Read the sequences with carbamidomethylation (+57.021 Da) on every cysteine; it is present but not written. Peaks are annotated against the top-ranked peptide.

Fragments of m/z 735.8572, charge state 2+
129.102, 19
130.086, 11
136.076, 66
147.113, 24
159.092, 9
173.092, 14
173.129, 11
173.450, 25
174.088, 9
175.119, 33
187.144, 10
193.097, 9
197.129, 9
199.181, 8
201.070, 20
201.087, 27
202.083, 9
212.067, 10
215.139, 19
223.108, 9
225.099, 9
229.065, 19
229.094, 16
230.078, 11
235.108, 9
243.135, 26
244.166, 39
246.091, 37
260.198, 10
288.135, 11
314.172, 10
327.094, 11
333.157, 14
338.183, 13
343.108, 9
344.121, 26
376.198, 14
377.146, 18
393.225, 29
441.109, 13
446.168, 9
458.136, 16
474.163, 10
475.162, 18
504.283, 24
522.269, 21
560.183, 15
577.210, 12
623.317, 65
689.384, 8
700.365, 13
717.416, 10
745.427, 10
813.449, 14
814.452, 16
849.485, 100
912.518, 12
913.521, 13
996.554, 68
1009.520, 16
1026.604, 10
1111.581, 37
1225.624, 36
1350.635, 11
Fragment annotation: 175.119 [y1]; 393.225 [y3]; 522.269 [y4]; 623.317 [y5]; 849.485 [y7]; 996.554 [y8]; 1111.581 [y9]; 1225.624 [y10]; 246.091 [b2]; 475.162 [b4]; 376.198 [y3-NH3]; 229.065 [b2-NH3]; 343.108 [b3-NH3]; 458.136 [b4-NH3]; 344.121 [internal NND]; 377.146 [internal NDF]
Match: MNNDFILTEFAR
Confidence in the match: 99%
Modified residues: none | Theoretical neutral mass: 1469.6973 Da | Precursor mass error: +1.7 ppm | Matched intensity: 43% | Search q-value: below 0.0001 | Protein match: Nicotinate phosphoribosyltransferase (pncB, D5RBZ8)
Probably mixed in: EALELVISHLTDK/2 at m/z 734.41, with 147.113 [y1]; 201.087 [b2]; 314.172 [b3]; 700.365 [y6]; 813.449 [y7]; 912.518 [y8]

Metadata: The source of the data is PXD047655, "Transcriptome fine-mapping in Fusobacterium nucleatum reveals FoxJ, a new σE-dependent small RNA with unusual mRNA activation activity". The sample is from Fusobacterium nucleatum subsp. nucleatum ATCC 23726. Conditions of this sample: strain: ATCC 23726; material: cells; genome: NZ_CP028109.1. Cleavage enzyme: trypsin. Tandem mass spectra were obtained on Orbitrap Fusion by means of HCD fragmentation.